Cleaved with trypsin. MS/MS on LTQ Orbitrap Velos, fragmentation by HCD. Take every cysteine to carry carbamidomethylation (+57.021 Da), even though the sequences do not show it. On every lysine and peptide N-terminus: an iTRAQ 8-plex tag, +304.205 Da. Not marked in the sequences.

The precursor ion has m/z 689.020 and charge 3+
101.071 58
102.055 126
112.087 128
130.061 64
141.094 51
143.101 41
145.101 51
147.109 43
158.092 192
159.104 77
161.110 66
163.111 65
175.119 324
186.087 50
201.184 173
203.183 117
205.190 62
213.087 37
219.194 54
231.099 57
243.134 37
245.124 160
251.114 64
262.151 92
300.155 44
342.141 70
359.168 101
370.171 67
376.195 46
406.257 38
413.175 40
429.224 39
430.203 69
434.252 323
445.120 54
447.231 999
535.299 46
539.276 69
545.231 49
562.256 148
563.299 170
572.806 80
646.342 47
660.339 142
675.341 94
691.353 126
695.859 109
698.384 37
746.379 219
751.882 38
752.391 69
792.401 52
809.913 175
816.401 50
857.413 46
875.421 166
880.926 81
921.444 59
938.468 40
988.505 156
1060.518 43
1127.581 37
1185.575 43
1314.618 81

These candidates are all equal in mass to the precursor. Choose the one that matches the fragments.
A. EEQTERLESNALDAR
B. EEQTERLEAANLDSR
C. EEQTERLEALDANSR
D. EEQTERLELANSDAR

Answer: C
Looking at matched b and y ions, we get 14 for A, 17 for B, 21 for C and 16 for D.

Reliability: 99%
What each peak is: 175.119 [y(1)]; 262.151 [y(2)]; 376.195 [y(3)]; 447.231 [y(4)]; 562.256 [y(5)]; 675.341 [y(6)]; 746.379 [y(7)]; 875.421 [y(8)]; 988.505 [y(9)]; 572.806 [y(10)++]; 751.882 [y(13)++]; 816.401 [y(14)++]; 434.252 [b(1)]; 563.299 [b(2)]; 691.353 [b(3)]; 792.401 [b(4)]; 921.444 [b(5)]; 539.276 [b(6)++]; 660.339 [b(8)++]; 695.859 [b(9)++]; 809.913 [b(11)++]; 158.092 [y(1)-NH3]; 245.124 [y(2)-NH3]; 359.168 [y(3)-NH3]; 429.224 [y(4)-H2O]; 430.203 [y(4)-NH3]; 545.231 [y(5)-NH3]; 857.413 [y(8)-H2O]; 1127.581 [y(10)-NH3]; 1060.518 [b(6)-NH3]; 406.257 [a(1)]; 535.299 [a(2)]; 186.087 [internal AN]; 213.087 [internal TE-H2O]; 231.099 [internal TE]; 243.134 [internal LE]; 300.155 [internal ALD]; 101.071 [Q immonium]; 102.055 [E immonium]; 112.087 [R-NH3 immonium]; 752.391 [y(13)++ 13C]